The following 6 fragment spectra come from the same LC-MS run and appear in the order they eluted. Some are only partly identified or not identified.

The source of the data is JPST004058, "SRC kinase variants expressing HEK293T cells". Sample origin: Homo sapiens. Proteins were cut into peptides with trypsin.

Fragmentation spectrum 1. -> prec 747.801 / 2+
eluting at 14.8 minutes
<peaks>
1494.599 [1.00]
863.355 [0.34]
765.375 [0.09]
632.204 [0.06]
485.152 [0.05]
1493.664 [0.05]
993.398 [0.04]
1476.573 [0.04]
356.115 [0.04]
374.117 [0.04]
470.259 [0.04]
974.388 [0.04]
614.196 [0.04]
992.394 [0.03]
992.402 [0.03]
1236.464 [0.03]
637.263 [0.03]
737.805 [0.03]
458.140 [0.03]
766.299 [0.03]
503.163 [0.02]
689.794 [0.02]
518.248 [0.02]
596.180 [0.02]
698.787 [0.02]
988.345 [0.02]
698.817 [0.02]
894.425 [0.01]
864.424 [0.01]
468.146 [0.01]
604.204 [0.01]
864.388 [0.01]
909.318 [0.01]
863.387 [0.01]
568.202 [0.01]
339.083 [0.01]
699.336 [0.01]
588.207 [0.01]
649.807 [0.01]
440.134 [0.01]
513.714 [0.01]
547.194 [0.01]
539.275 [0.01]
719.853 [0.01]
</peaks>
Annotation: 1494.599 [parent]; 458.140 [b7-NH3++]; 518.248 [y9++]; 698.817 [parent-H3PO4++]
Match: TY[+79.9663]DRDNSGMIDK, probability 35% / T[+79.9663]YDRDNSGMIDK, probability 20%

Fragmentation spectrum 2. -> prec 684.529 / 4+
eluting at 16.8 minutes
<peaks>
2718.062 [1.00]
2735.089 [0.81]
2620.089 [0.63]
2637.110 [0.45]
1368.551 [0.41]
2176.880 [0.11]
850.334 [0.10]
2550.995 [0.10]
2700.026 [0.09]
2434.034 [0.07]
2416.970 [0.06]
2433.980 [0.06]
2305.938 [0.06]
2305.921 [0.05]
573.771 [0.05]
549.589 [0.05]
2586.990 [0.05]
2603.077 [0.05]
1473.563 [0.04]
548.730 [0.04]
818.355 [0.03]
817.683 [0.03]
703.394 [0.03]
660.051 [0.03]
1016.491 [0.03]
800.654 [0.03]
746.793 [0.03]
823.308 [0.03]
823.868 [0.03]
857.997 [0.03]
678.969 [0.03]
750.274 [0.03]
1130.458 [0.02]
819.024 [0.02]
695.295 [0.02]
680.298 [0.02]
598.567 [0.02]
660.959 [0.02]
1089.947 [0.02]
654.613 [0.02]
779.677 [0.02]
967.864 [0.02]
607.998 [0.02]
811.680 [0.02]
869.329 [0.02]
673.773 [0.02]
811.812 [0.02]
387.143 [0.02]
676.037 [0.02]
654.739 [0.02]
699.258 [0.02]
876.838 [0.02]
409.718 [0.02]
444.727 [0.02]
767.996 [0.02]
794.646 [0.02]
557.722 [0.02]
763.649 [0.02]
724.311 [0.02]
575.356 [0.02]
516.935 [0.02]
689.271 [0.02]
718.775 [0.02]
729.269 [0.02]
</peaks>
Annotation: 2735.089 [parent]; 2176.880 [y19]; 850.334 [y22+++]; 2416.970 [y21-NH3]; 2433.980 [y21]; 1473.563 [y12]; 548.730 [y9-H2O++]; 703.394 [y6]; 1016.491 [y9-H3PO4]; 746.793 [b13++]; 823.308 [y14++]; 1130.458 [b10-NH3]; 967.864 [b17-H3PO4++]; 409.718 [y7++]; 689.271 [b12++]
Match: WDEQTSNTKGDDDEES[+79.9663]DEEAVKK, probability 90%

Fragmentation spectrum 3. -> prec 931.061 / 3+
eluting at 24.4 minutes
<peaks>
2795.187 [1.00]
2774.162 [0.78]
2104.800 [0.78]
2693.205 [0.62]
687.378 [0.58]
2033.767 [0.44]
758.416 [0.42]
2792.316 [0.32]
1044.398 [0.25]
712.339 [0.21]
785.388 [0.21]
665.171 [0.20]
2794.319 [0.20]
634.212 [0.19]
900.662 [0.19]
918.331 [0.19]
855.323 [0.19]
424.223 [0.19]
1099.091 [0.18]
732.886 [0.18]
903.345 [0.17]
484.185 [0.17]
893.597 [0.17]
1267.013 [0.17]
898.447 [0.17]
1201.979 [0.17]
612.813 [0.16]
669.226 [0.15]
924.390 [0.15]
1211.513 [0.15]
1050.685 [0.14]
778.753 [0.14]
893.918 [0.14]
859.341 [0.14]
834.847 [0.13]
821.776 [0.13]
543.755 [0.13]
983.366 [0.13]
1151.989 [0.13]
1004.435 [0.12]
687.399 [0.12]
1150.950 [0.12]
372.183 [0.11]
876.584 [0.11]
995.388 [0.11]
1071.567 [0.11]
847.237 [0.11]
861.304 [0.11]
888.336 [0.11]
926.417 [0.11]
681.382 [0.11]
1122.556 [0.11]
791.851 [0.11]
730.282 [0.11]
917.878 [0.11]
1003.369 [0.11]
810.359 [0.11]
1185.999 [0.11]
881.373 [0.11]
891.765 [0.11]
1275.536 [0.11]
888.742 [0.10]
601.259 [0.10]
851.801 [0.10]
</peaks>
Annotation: 2104.800 [b18]; 687.378 [y7]; 2033.767 [b17]; 758.416 [y8]; 1044.398 [b18-NH3++]; 1267.013 [y23-NH3++]; 1150.950 [b20++]; 1071.567 [y11]; 1275.536 [y23++]; 851.801 [b14-H2O++]
Match: IQQGEEEEKES[+79.9663]S[+79.9663]GEIEAAPVTGTGR, probability 60%

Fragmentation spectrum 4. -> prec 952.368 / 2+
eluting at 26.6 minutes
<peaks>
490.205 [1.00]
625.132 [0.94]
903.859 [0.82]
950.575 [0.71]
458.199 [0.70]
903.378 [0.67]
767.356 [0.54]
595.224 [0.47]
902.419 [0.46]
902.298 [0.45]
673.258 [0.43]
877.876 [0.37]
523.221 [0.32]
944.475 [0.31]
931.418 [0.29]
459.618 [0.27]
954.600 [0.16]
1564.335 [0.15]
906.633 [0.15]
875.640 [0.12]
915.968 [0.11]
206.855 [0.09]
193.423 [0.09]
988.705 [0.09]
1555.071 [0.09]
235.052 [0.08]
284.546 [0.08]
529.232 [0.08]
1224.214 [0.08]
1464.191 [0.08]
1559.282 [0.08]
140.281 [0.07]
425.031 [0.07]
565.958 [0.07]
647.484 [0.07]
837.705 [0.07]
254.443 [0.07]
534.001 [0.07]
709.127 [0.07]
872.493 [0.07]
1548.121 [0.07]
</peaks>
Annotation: 458.199 [b4]; 903.378 [parent-H3PO4++]; 673.258 [y5]
Match: GREDESYNIS[+79.9663]EVMS[+79.9663]K, probability 15% / GREDES[+79.9663]YNISEVMS[+79.9663]K, probability 15% / GREDESY[+79.9663]NISEVMS[+79.9663]K, probability 10% / GREDES[+79.9663]Y[+79.9663]NISEVMSK, probability 10%

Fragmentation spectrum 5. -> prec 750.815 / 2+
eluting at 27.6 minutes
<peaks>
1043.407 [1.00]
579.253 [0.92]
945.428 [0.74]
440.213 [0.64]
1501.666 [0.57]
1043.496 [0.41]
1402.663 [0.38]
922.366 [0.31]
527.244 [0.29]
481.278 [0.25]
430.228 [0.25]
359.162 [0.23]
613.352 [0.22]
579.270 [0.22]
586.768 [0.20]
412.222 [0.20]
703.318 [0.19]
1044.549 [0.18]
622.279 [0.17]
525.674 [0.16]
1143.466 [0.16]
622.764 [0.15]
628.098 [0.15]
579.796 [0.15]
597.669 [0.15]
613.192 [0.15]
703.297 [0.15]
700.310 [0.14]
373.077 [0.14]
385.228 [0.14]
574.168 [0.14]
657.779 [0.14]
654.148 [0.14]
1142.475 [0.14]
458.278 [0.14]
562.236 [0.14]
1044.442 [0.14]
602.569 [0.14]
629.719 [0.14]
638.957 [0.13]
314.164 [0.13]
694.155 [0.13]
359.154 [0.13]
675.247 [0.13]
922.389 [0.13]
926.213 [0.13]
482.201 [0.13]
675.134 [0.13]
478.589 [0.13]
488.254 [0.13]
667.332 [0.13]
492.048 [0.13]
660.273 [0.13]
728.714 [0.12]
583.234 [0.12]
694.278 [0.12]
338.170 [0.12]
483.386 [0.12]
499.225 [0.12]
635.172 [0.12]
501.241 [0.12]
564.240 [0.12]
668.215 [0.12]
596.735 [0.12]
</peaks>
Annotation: 1043.407 [y9]; 579.253 [y5]; 945.428 [y9-H3PO4]; 440.213 [b5-H2O]; 527.244 [b6-H2O]; 481.278 [y5-H3PO4]; 657.779 [y12++]; 1142.475 [y10]; 359.154 [b4]; 922.389 [b9]; 482.201 [y4]; 694.278 [y6]
Match: GEATVSFDDPPS[+79.9663]AK, probability 90%

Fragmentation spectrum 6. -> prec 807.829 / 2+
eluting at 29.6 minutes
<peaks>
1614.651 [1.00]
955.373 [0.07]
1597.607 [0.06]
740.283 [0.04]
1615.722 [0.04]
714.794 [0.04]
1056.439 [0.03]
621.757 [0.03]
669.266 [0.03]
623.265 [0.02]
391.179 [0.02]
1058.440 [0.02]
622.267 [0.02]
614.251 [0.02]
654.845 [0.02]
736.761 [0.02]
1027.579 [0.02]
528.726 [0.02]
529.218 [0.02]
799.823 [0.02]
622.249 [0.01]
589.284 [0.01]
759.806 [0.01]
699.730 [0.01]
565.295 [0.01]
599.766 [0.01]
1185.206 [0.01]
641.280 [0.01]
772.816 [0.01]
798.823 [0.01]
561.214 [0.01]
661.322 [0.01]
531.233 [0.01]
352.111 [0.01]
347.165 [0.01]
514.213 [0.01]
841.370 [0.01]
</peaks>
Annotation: 1614.651 [parent]; 955.373 [y7]; 740.283 [y5]; 714.794 [y10++]; 1056.439 [y8]; 621.757 [y9++]; 528.726 [y8++]; 798.823 [parent-H2O++]
Match: ADWWTNTAHY[+79.9663]NR, probability 65% / ADWWTNT[+79.9663]AHYNR, probability 20%